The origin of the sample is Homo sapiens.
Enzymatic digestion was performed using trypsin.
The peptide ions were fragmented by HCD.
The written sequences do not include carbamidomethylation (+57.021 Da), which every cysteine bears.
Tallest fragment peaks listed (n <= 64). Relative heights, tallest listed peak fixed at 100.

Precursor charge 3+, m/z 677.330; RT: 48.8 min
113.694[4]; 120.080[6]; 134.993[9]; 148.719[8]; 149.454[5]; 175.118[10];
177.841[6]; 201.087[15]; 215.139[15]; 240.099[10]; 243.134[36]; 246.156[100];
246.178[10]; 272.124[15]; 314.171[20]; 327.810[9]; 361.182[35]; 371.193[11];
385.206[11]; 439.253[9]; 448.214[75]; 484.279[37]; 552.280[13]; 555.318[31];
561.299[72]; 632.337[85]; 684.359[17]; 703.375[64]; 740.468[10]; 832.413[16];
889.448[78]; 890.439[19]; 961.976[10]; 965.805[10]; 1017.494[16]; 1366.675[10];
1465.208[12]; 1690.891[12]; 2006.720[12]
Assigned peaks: 175.118 y1 +R | 246.156 y2 +A | 361.182 y3 +D | 448.214 y4 +S | 561.299 y5 +L | 632.337 y6 +A | 703.375 y7 +A | 832.413 y8 +E | 889.448 y9 +G | 1017.494 y10 +Q | 243.134 b2 +LE | 314.171 b3 +A | 385.206 b4 +A | 484.279 b5 +V | 555.318 b6 +A | 684.359 b7 +E | 215.139 a2 | 201.087 internal-EA | 272.124 internal-EAA | 371.193 internal-EAAV
Match: LEAAVAEAEQQGEAALSDAR selected as M+1
Probability: 45%
Also possible: LEAAVAEAEQ[+0.9840]QGEAALSDAR [45%]
A deamidated peptide is hard to tell from a heavier isotope of the unmodified one.
Organism: Homo sapiens
Precursor neutral mass: 2028.968 Da (M+1 peak)